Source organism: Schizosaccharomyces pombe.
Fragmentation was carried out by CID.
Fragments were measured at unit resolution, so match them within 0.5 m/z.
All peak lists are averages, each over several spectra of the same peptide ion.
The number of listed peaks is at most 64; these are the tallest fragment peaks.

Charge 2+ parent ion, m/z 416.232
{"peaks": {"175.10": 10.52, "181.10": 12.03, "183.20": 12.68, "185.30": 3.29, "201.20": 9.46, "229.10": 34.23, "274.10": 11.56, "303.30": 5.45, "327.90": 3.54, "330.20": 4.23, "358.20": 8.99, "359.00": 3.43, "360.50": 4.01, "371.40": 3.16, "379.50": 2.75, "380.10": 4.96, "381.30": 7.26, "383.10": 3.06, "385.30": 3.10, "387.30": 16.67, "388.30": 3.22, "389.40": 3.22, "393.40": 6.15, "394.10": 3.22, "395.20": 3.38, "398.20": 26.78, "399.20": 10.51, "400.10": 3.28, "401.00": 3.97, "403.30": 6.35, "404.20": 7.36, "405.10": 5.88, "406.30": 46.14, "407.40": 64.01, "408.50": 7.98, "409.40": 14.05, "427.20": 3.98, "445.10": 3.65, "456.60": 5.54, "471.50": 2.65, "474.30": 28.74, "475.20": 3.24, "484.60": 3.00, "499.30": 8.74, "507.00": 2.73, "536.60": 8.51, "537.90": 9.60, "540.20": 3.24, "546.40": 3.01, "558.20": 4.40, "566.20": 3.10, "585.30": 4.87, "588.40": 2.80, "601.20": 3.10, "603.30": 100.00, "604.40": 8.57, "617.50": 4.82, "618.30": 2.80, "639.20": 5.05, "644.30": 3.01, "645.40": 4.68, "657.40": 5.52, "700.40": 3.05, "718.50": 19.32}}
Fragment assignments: y1 (175.10), y2 (274.10), y3 (387.30), y4 (474.30), y5 (603.30), y6 (718.50), b2 (229.10), b3 (358.20), b4 (445.10), b5 (558.20), b6 (657.40), y5-H2O (585.30), y6-H2O (700.40), b4-H2O (427.20), b5-H2O (540.20), a2 (201.20), a3 (330.20), p-H2O^2+ (407.40), y3 isotope (388.30), y4 isotope (475.20), y5 isotope (604.40)
Peptide candidates:
1) LDESLVR - 99%
Chemical formula: C35H62N10O13
Bond coverage: 6 of 6
Protein match: Probable Rho-type GTPase-activating protein 2 (rga2, Q10164)
Position in protein: 579-585
Organism: Schizosaccharomyces pombe